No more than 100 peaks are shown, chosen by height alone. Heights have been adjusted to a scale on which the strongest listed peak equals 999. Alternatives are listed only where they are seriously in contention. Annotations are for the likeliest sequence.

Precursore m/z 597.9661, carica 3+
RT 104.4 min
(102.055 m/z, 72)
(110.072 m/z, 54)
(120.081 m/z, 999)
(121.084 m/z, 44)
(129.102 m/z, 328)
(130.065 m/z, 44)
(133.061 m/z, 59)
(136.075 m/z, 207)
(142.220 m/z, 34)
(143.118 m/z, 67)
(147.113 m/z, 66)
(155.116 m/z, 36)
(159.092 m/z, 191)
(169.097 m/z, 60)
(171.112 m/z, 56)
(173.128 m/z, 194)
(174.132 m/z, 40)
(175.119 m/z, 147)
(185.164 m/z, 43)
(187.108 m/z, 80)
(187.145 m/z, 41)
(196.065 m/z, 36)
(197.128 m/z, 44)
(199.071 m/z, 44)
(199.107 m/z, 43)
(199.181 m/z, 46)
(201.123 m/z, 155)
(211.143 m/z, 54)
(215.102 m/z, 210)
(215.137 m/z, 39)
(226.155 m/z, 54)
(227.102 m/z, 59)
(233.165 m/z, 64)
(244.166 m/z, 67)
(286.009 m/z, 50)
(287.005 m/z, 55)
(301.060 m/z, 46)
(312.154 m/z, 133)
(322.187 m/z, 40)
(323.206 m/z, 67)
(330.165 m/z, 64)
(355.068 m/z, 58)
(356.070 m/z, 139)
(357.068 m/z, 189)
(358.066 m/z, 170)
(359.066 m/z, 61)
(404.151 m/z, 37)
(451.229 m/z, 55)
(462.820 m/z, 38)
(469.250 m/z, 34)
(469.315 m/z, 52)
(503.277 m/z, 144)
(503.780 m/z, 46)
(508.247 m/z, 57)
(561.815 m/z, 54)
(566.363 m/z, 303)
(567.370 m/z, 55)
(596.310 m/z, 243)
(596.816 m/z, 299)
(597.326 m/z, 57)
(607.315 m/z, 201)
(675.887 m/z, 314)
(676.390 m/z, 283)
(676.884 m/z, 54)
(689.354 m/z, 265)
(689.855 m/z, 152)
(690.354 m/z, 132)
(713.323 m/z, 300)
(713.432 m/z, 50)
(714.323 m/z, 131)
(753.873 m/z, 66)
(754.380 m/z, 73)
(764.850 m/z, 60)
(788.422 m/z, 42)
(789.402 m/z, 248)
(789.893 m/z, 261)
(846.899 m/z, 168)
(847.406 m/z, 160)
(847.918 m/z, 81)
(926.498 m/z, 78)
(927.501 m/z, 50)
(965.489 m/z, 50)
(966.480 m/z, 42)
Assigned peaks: {"102.055": "E immonium", "136.075": "Y immonium", "159.092": "W immonium", "175.119": "y1+", "187.108": "a2+", "215.102": "b2+", "503.277": "y8++", "503.780": "y8++ iso1", "596.310": "y9++", "596.816": "y9++ iso1", "689.354": "y10++", "689.855": "y10++ iso1", "690.354": "y10++ iso2", "753.873": "y11++", "754.380": "y11++ iso1", "789.402": "y12++", "846.899": "y13++", "847.406": "y13++ iso1"}
Interpretation: VDAEWWAETLRPYR
How sure: very high
PTMs: none
Elemental formula: C83H118N22O23
Monoisotopic mass: 1790.8740 Da
Bond coverage: 7 of 13
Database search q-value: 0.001
Protein: DNA repair protein complementing XP-C cells homolog (Xpc, P51612)
Residues: 591-604
Species: Mus musculus
Precursor neutral mass: 1790.876 Da
Residues whose order the peaks leave open: A7-Y13

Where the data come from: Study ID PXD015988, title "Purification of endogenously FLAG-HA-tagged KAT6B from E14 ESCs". The material is from Mus musculus. Sample conditions: strain: E14 embryonic stem cells; material: nuclear extract; genotype: endogenous N-terminal FLAG-HA-tagged Kat6b; treatment: FLAG affinity purification, bait KAT6B; extract: anti-FLAG pull-down eluate, in-gel trypsin digest. Cleavage enzyme: trypsin. Which instrument and fragmentation? Orbitrap Fusion Lumos and HCD.